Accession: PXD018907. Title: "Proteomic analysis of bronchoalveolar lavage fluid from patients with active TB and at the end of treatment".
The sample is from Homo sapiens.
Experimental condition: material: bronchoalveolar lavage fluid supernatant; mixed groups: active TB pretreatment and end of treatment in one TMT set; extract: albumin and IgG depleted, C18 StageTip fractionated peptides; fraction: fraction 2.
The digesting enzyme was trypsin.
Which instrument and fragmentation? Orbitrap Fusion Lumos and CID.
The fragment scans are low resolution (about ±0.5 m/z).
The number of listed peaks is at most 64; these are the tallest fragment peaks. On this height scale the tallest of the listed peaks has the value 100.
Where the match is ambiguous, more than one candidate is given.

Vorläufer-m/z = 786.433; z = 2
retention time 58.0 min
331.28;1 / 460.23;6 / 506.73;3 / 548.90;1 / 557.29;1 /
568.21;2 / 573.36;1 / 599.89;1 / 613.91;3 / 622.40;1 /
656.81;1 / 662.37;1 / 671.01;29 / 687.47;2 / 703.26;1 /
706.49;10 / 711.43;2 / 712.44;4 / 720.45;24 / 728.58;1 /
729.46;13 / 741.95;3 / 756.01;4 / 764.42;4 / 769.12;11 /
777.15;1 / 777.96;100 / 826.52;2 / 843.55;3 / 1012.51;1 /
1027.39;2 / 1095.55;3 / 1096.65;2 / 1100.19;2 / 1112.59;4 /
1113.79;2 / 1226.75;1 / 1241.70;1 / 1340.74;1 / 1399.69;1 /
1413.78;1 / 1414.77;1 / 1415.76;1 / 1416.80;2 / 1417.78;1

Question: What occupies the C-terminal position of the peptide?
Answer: N, asparagine.

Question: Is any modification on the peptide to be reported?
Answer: Yes, record a TMT 6/10/11-plex tag on the N-terminus.

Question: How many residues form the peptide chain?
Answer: 12 amino acid residues.

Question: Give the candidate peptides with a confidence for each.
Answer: (+229.16)-TELRPGETLNVN
ID confidence: 99%

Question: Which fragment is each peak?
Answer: 460.23 [b2] | 506.73 [b7++] | 613.91 [b9++] | 671.01 [b10++] | 712.44 [b4-NH3] | 720.45 [b11++] | 729.46 [b4] | 843.55 [y8] | 1112.59 [y10] | 1113.79 [y10 M+1] | 1226.75 [b9] | 1340.74 [b10]